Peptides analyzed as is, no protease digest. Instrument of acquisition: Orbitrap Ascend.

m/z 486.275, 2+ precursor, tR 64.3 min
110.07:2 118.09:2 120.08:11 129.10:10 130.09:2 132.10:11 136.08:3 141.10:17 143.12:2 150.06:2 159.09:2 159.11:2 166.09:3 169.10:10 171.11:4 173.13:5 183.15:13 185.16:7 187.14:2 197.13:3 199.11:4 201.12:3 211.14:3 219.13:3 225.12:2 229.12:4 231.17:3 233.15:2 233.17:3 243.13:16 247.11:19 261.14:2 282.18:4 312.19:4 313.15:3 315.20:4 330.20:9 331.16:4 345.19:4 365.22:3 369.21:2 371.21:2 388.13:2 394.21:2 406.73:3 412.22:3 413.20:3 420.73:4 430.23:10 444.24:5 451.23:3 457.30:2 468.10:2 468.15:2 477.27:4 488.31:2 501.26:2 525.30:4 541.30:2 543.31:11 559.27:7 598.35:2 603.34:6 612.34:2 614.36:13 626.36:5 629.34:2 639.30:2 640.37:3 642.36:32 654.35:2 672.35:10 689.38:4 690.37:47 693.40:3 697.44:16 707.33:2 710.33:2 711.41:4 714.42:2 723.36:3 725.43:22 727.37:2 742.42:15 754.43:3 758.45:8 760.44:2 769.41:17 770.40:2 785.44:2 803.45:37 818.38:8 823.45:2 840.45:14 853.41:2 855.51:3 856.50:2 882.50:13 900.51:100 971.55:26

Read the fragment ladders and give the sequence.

Neutral mass 970.535 Da (precursor m/z 486.275, 2+).

The y series goes from the C-terminus, and its starting value is water plus a proton (19.018):
y1 132.10: +113.08 = L/I
y2 261.14: +129.04 = E
y4 488.31: +227.17 = a gap that may be K + V (this step gives no order)
y5 603.34: +115.03 = D
y6 690.37: +87.03 = S
y7 803.45: +113.08 = L/I
y8 900.51: +97.06 = P
From: last y ion; to: whole peptide (MH+); difference: 71.03 = A

We read the b series from the N-terminus, starting from a proton (1.007):
b2 169.10: +168.09 = a gap that may be A + P (this step gives no order)
b3 282.18: +113.08 = L/I
b4 369.21: +87.03 = S
b6 612.34: +243.13 = a gap that may be D + K, or R + S (this step gives no order)
b7 711.41: +99.07 = V
b8 840.45: +129.04 = E
Between the last b ion and the whole peptide (MH+ - H2O): 113.08 = L/I

b 612.34 plus y 488.31 differs from the neutral mass plus two protons by 128.10 = K

The match is the peptide APLSDKVEL. Its calculated mass is 970.534 Da. The ladders do not distinguish L from I.

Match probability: 99%
Assigned peaks: {"y(1)": 132.10, "a(2)": 141.10, "b(2)": 169.10, "int. LS-28": 173.13, "int. PL-28": 183.15, "int. LS": 201.12, "int. PL": 211.14, "int. VE": 229.12, "y(2)-18": 243.13, "y(2)": 261.14, "b(3)": 282.18, "int. SDK-18": 313.15, "int. SDK": 331.16, "b(4)": 369.21, "b(8)^2+": 420.73, "int. SDKV": 430.23, "int. LSDK": 444.24, "parent-18^2+": 477.27, "y(4)": 488.31, "int. PLSDK": 541.30, "y(5)": 603.34, "b(6)": 612.34, "int. PLSDKV": 640.37, "y(6)-18": 672.35, "y(6)": 690.37, "b(7)-18": 693.40, "b(7)": 711.41, "y(7)-18": 785.44, "y(7)": 803.45, "b(8)": 840.45, "y(8)-18": 882.50, "y(8)": 900.51, "parent": 971.55}